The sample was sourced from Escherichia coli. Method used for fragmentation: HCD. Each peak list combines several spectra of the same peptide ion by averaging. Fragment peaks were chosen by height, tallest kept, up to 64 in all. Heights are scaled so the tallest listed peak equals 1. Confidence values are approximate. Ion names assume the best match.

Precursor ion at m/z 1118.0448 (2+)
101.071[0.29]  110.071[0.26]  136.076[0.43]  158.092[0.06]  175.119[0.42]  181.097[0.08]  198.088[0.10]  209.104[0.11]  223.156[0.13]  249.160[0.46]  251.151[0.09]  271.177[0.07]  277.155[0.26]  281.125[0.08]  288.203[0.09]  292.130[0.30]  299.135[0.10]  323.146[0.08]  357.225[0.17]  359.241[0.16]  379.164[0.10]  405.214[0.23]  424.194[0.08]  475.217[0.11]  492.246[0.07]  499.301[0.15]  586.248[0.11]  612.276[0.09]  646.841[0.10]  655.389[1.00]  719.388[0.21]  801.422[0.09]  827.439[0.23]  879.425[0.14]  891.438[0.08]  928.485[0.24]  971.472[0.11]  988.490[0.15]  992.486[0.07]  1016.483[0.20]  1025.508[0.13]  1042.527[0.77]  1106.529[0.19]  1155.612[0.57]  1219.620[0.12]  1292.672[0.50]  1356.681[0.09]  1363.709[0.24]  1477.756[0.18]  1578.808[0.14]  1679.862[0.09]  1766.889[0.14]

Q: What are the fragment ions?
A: imm. Q at 101.07, imm. H at 110.07, imm. Y at 136.08, y1-17 at 158.09, y1 at 175.12, a2 at 249.16, y2-17 at 271.18, b2 at 277.16, y2 at 288.20, internal NAH at 323.15, y3 at 359.24, internal YQS at 379.16, b3 at 405.21, internal TNAH at 424.19, b4-17 at 475.22, b4 at 492.25, y5-64 at 499.30, y7-64 at 655.39, y7 at 719.39, y9-64 at 827.44, b8 at 879.43, y9 at 891.44, y10-64 at 928.49, a9 at 988.49, y10 at 992.49, b9 at 1016.48, y11-64 at 1042.53, y11 at 1106.53, y12-64 at 1155.61, y12 at 1219.62, y13-64 at 1292.67, y13 at 1356.68, y14-64 at 1363.71, y15-64 at 1477.76, y16-64 at 1578.81, y17-64 at 1679.86, y18-64 at 1766.89

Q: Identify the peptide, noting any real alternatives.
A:
1. IYQSTTNAHINTGDGVGM(ox)AIR [0.99]

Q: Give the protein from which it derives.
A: Succinate dehydrogenase flavoprotein subunit (sdhA, P0AC41), residues 208 to 228.

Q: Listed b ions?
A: b2, b3, b4, b8 and b9.

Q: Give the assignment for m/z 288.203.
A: For m/z 288.203, the assignment is y2: the last 2 residues (IR), charge 1+.

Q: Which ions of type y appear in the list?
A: y1, y2, y3, y7, y9, y10, y11, y12 and y13.